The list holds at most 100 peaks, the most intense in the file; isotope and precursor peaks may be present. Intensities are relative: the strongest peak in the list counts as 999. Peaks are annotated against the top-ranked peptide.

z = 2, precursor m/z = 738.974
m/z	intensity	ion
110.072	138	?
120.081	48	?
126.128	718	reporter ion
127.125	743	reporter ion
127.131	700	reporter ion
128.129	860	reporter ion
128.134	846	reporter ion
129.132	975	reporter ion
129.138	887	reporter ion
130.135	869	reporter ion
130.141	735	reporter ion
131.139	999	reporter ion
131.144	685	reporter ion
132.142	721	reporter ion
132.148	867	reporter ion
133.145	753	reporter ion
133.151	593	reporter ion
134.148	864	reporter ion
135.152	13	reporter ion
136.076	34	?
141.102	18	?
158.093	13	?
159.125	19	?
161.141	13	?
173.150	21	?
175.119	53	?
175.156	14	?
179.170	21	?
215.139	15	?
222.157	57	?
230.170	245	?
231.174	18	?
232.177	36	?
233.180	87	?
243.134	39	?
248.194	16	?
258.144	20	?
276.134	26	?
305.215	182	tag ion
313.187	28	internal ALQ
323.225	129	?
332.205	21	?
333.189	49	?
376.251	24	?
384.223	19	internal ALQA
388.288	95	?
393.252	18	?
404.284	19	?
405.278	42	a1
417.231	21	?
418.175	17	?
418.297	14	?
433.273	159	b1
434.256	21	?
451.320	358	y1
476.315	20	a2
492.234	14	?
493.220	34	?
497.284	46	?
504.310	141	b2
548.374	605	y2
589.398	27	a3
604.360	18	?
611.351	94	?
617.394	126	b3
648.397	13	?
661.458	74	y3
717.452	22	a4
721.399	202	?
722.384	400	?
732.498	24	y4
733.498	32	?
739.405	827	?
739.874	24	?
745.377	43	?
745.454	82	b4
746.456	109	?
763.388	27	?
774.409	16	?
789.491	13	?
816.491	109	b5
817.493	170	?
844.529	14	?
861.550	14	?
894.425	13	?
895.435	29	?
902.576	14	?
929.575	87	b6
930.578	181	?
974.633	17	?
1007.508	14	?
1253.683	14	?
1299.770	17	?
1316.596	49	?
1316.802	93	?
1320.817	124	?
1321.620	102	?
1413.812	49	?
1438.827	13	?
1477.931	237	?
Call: [+304.2071]-QALQALPK[+304.2071] (0.99)
Modified residues: a TMTpro tag on the N-terminus and a TMTpro tag on K8
Calculated mass: 1475.9321 Da
Explained intensity: 77%
Protein's organism: Python bivittatus
Measured neutral mass: 1475.933 Da
Order not fixed by the main ion series: none

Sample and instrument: The sample was sourced from Python bivittatus. Conditions of this sample: material: heart ventricle tissue; mixed: pooled feeding timepoints (TMT multiplex). Protein digestion was performed with trypsin. The measurements were made on Q Exactive HF-X. Fragment peaks have been charge-reduced to 1+ wherever their charge could be determined.